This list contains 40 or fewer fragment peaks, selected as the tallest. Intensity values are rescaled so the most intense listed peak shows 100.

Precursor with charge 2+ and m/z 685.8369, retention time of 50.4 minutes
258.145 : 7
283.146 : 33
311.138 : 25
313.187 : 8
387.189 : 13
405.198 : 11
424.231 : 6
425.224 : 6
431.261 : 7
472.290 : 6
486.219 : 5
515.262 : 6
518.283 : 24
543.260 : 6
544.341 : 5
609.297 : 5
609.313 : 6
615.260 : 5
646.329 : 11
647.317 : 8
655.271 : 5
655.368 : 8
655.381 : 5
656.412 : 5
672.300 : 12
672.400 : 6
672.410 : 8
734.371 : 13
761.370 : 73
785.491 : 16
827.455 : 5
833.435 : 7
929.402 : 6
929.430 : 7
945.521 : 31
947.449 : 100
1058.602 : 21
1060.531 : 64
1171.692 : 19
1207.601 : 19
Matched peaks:
258.145,y2-H2O
283.146,a2
311.138,b2
387.189,y3-H2O
405.198,y3
486.219,internal-NELE
518.283,y4
543.260,internal-LWNE
761.370,y6
929.430,y7-H2O
947.449,y7
1060.531,y8
1207.601,y9
Candidate sequences:
1) YFLWNELEEK - firm
Elemental formula: C66H91N13O19 | Error: +2.8 ppm | Backbone bonds with an ion: 6 of 9 | Protein: Chaperone protein HtpG (htpG, A0A3M7TIL3) | Organism: Chryseobacterium nematophagum | Order not fixed by the main ion series: N5-E6, E8-K10

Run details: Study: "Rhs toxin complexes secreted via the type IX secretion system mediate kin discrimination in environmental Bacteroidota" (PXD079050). The sample is from Chryseobacterium nematophagum. Recorded for this sample: material: culture supernatant (secreted proteins); time: overnight culture; extract: TCA precipitation. The digestion used trypsin. Spectrometer: timsTOF HT.